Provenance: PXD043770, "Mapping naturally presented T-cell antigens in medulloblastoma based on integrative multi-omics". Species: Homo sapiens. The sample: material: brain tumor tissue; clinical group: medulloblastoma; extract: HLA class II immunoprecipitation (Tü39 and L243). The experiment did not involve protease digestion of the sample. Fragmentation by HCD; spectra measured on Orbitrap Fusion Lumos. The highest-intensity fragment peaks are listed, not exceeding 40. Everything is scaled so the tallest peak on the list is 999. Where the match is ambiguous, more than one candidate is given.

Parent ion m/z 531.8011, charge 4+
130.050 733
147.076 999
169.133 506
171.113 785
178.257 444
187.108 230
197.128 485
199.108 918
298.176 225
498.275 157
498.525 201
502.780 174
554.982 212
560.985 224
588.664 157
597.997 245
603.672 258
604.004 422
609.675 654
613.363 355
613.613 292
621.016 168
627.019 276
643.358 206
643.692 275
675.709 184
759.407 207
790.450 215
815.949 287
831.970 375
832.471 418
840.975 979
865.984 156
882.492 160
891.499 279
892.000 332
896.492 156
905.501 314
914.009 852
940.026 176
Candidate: VPTPVITWRKVTKSPEGTQ
Estimated confidence: 0.90
Not ruled out: none found
Precursor error: +0.7 ppm; Matched intensity: 40%; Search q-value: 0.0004; Species: Homo sapiens; Order taken from the database: P4-V5, T7-T18
Peak assignments:
147.076 y1
914.009 y16++
130.050 y1-NH3
609.675 y16+++
169.133 a2
197.128 b2
905.501 y16-NH3++
815.949 y14++
643.692 y17+++ isotope
298.176 b3
759.407 y13++
643.358 y17+++
675.709 y18+++